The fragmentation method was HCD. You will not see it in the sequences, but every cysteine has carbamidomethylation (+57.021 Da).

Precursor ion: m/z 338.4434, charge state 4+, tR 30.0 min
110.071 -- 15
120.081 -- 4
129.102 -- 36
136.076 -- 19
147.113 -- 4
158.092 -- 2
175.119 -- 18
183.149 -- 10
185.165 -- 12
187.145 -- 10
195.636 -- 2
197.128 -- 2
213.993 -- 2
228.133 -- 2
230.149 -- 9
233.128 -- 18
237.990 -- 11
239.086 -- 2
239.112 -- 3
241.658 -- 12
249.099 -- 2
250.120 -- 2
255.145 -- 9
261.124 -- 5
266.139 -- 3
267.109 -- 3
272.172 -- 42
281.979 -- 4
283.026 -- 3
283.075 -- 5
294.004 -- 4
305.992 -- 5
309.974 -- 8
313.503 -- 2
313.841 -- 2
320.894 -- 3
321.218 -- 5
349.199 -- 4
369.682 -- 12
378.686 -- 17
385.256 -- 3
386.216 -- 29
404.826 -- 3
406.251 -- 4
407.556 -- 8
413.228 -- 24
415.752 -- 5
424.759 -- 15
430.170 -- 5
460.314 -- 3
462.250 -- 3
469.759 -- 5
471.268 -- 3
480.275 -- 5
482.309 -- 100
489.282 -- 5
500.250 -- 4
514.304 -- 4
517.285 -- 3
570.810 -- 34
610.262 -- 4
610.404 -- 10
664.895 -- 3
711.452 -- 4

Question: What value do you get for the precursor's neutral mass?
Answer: First m/z − 1.00728, then × 4: 1349.744 Da.

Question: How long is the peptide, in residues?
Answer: 11 residues.

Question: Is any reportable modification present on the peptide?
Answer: No modification to report.

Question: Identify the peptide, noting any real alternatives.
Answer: IPYEHTKPIPR
Certainty: 99%

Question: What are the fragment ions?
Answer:
110.07 → immonium H
136.08 → immonium Y
158.09 → y1-NH3
175.12 → y1
183.15 → a2
230.15 → internal-TK
233.13 → internal-PY-CO
239.11 → internal-HT
241.66 → y4^2
249.10 → internal-EH-H2O
255.15 → y2-NH3
261.12 → internal-PY
267.11 → internal-EH
272.17 → y2
385.26 → y3
413.23 → y10^3
415.75 → y7-H2O^2
424.76 → y7^2
430.17 → internal-YEH
480.28 → y8-H2O^2
482.31 → y4
489.28 → y8^2
570.81 → y9^2
610.40 → y5
711.45 → y6